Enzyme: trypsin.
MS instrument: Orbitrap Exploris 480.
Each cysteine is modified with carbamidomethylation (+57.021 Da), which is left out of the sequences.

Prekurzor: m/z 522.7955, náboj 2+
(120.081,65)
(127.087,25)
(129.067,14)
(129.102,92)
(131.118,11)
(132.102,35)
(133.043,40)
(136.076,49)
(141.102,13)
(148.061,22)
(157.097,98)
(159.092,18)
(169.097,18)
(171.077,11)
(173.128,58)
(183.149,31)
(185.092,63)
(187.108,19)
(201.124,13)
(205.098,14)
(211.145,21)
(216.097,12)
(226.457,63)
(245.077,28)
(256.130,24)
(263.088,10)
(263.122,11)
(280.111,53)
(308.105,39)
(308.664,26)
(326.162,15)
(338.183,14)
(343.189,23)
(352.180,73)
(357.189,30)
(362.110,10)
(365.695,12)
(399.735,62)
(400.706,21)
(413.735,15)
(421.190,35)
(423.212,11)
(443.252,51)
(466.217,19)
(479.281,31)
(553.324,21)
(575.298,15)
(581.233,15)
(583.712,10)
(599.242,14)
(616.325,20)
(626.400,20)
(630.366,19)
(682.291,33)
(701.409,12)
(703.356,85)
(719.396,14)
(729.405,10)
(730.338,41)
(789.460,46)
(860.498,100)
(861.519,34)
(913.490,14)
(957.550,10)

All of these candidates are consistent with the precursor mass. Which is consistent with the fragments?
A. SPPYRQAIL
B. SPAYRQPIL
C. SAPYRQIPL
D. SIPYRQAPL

B

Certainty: 0.99
Peaks accounted for:
| m/z | ion |
|---|---|
| 132.102 | y1 +L |
| 626.400 | y5 |
| 789.460 | y6 +Y |
| 860.498 | y7 +A |
| 957.550 | y8 +P |
| 479.281 | y8(2+) |
| 185.092 | b2 +SP |
| 256.130 | b3 +A |
| 575.298 | b5 +YR |
| 703.356 | b6 +Q |
| 352.180 | b6(2+) |
| 400.706 | b7(2+) +P |
| 913.490 | b8 +I |
| 157.097 | a2 |
| 616.325 | PAYRQ internal |
| 136.076 | Imm-Y |